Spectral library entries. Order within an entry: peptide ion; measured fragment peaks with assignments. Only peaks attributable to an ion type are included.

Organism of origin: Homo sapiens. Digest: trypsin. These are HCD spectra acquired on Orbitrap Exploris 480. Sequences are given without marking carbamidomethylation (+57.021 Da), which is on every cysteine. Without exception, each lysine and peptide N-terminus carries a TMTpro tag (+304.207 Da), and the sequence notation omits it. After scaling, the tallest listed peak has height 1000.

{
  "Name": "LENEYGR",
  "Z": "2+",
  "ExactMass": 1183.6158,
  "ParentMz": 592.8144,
  "mz_values": [112.09, 136.08, 158.09, 175.12, 215.11, 232.14, 305.21, 355.12, 373.14, 378.18, 390.30, 395.20, 407.16, 418.30, 524.25, 547.34, 621.26, 638.29, 661.38, 762.43, 767.33, 790.43],
  "intensity_values": [265, 602, 409, 1000, 207, 176, 345, 87, 129, 174, 95, 728, 69, 254, 96, 261, 181, 471, 292, 101, 130, 353],
  "ion": ["Imm-R-NH3", "Imm-Y", "y1-NH3", "y1", "y2-NH3", "y2", "intact tag", "int(ENE-H2O)", "int(ENE)", "y3-NH3", "a1", "y3", "int(NEY)", "b1", "y4", "b2", "y5-NH3", "y5", "b3", "a4", "y6", "b4"]
}
Confidence: 99%